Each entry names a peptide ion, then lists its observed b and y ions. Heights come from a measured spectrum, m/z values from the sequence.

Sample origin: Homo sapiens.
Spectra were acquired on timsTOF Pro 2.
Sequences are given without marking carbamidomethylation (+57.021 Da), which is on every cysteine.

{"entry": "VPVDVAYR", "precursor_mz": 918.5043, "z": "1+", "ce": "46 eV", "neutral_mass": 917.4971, "x": [338.182,508.288,510.292,581.329,623.315], "I": [558,846,999,837,675], "ion": ["y2","y4","b5","b6","y5"]}

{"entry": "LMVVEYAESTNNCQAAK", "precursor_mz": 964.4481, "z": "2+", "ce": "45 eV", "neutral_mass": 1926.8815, "x": [245.132,289.187,344.200,443.269,572.311,577.276,735.375,805.362,806.412,906.410,935.454,993.442,1122.484,1193.521,1356.585,1485.627,1584.696], "I": [623,528,685,511,819,376,528,999,758,415,348,247,471,236,578,539,365], "ion": ["b2","y3","b3","b4","b5","y5","b6","y7","b7","y8","b8","y9","y10","y11","y12","y13","y14"]}

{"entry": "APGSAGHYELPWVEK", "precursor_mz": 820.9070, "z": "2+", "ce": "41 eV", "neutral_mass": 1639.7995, "x": [276.155,313.151,375.224,441.209,561.303,578.268,658.356,741.331,771.440,870.374,900.483,983.458,1063.546,1080.511,1257.626,1266.590,1328.663,1365.659,1494.701], "I": [411,471,757,484,480,346,999,125,242,454,320,770,251,238,346,177,212,242,277], "ion": ["y2","b4","y3","b6","y4","b7","y5","b8","y6","b9","y7","b10","y8","b11","y10","b12","y11","b13","b14"]}

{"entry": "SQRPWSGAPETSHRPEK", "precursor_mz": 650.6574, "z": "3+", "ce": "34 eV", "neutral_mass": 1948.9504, "x": [529.309,540.775,666.368,799.385,870.422,983.490,1080.543,1151.580], "I": [604,999,658,449,759,635,472,349], "ion": ["y4","y9^2","y5","b7","b8","y8","y9","y10"]}

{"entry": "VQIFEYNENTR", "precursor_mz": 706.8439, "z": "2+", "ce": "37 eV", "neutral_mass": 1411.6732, "x": [228.134,276.167,341.218,390.210,488.287,519.252,617.329,633.295,796.358,925.401,1072.469,1185.553,1238.569,1313.612], "I": [352,129,159,242,224,222,220,411,697,574,999,465,127,171], "ion": ["b2","y2","b3","y3","b4","y4","b5","y5","y6","y7","y8","y9","b10","y10"]}

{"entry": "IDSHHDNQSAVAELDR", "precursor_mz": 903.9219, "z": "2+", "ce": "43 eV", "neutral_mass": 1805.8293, "x": [403.230,453.209,532.273,590.268,603.310,705.295,773.415,819.338,860.447,947.397,988.506,1102.549,1204.534,1217.576,1275.571,1354.635,1404.614,1632.725], "I": [760,579,615,500,485,717,637,941,456,463,666,130,463,528,999,384,340,355], "ion": ["y3","b4","y4","b5","y5","b6","y7","b7","y8","b8","y9","y10","b11","y11","b12","y12","b13","b15"]}

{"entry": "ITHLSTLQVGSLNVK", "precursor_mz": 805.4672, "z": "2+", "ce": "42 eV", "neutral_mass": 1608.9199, "x": [352.198,360.224,465.282,473.308,552.314,560.340,617.362,653.362,716.430,766.446,844.489,894.504,957.573,993.573,1050.594,1058.620,1137.626,1145.652,1250.710,1258.737], "I": [756,390,605,599,246,999,612,284,318,359,476,315,581,168,489,530,240,127,96,86], "ion": ["b3","y3","b4","y4","b5","y5","y6","b6","y7","b7","y8","b8","y9","b9","b10","y10","b11","y11","b12","y12"]}

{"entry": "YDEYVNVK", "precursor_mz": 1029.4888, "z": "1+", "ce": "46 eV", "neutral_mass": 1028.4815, "x": [279.098,360.224,408.140,670.272,751.398,784.315], "I": [423,476,999,470,650,100], "ion": ["b2","y3","b3","b5","y6","b6"]}

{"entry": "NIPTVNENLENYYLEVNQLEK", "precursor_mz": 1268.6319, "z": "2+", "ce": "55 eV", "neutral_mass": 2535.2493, "x": [228.134,325.187,517.298,631.341,730.409,768.389,859.452,972.536,1135.599,1401.664,1412.706], "I": [656,308,269,999,895,256,374,308,200,209,356], "ion": ["b2","b3","y4","y5","y6","b7","y7","y8","y9","b12","y11"]}

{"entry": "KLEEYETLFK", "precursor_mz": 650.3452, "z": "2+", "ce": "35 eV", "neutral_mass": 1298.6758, "x": [407.265,508.313,637.356,663.335,792.377,800.419,893.425,929.461,1006.509,1058.504,1153.578,1171.588], "I": [999,363,337,344,263,355,326,89,270,222,104,148], "ion": ["y3","y4","y5","b5","b6","y6","b7","y7","b8","y8","b9","y9"]}

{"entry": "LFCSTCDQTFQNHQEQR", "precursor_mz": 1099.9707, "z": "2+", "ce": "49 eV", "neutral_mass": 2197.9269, "x": [421.190,432.220,560.279,697.338,811.381,939.439,1187.555], "I": [721,599,921,791,999,634,556], "ion": ["b3","y3","y4","y5","y6","y7","y9"]}

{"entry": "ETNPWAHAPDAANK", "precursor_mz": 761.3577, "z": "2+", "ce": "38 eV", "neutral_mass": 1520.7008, "x": [442.193,615.310,628.273,686.347,699.310,823.406,836.369,894.443,907.406,1080.522,1177.575,1190.522], "I": [500,546,82,999,247,405,635,394,570,329,65,476], "ion": ["b4","y6","b5","y7","b6","y8","b7","y9","b8","y10","y11","b11"]}